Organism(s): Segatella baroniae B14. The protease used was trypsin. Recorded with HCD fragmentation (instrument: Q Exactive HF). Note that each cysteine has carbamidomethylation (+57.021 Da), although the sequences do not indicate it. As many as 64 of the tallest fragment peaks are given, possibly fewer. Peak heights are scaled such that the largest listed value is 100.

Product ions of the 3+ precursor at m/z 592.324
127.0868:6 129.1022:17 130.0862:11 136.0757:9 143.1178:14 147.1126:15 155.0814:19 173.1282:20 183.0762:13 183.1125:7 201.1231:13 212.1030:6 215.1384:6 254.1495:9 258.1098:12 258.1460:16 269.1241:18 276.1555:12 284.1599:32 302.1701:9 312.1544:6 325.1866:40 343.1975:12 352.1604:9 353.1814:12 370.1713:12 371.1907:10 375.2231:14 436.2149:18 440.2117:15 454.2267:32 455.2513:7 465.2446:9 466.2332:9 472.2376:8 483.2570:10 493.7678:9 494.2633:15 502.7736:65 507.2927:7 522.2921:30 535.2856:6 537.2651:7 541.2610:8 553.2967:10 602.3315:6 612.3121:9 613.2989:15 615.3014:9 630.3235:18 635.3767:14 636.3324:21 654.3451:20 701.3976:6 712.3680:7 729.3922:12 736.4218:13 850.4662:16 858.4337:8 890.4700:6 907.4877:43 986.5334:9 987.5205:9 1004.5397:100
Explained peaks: y9 at 1004.54, y9^2+ at 502.77, y8 at 907.49, TVT-18 internal at 284.16, b5-18 at 454.23, y4 at 522.29, TV-28 internal at 173.13, b7-18 at 654.35, PG internal at 155.08, PGN internal at 269.12, PGNTLF internal at 630.32, y1-18 at 129.10, y2-18 at 258.15, y7 at 850.47, y1 at 147.11, y9-17^2+ at 494.26, y3 at 375.22, y5 at 635.38, y6 at 736.42, TV internal at 201.12, b2-18 at 183.08, a4 at 343.20, y2 at 276.16, b4-18 at 353.18, b3 at 258.11, PGNT internal at 370.17, y1-17 at 130.09, PGNTL internal at 483.26, b6-18 at 553.30, b4 at 371.19, VPG internal at 254.15, y9-18^2+ at 493.77, TVT internal at 302.17, y9-18 at 986.53, y9-17 at 987.52, b5 at 472.24, TV-18 internal at 183.11, PG-28 internal at 127.09, IT internal at 215.14
Match: EAGITVTVPGNTLFVEK
Match confidence: confident
Calculated mass: 1773.9513 Da
Cleavages seen: 12 of 16
Protein: Ribosomal subunit interface protein (raiA, D8DU26)
Protein positions: 53-69
Species: Segatella baroniae
Residues whose order the peaks leave open: E1-G3, V6-V8